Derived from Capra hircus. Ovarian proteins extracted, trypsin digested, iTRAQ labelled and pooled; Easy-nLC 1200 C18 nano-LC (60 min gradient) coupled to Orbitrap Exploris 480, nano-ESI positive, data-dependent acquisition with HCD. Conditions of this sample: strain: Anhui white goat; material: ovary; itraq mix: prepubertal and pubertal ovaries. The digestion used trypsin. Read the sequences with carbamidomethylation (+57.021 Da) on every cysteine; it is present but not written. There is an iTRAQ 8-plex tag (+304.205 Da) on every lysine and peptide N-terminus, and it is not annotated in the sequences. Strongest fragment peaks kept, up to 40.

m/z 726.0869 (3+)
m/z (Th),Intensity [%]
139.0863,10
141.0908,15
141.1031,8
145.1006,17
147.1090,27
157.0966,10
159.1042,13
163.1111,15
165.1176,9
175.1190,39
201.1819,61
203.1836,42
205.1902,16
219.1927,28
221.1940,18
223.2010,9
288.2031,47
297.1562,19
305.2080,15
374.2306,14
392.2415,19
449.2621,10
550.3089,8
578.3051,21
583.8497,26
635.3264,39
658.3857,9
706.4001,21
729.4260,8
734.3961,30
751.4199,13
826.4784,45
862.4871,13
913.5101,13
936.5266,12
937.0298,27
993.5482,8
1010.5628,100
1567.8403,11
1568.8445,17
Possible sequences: {"SGEGVKPSPAQLELR": "near certain, 99%"}
PTMs: only the fixed ones
Monoisotopic mass: 2175.2473 Da
Backbone bonds with an ion: 12 of 14
Observed mass: 2175.239 Da
Order not shown by the fragments: Q11-E13
Annotation: {"y1": 175.1190, "y2": 288.2031, "y5": 658.3857, "y6": 729.4260, "y7": 826.4784, "y8": 913.5101, "y9": 1010.5628, "b1": 392.2415, "b2": 449.2621, "b3": 578.3051, "b4": 635.3264, "b5": 734.3961, "b6^2+": 583.8497, "y9-NH3": 993.5482, "b10-NH3^2+": 751.4199, "b13-NH3^2+": 936.5266, "a3": 550.3089, "a5": 706.4001, "int GV": 157.0966, "int PAQ": 297.1562}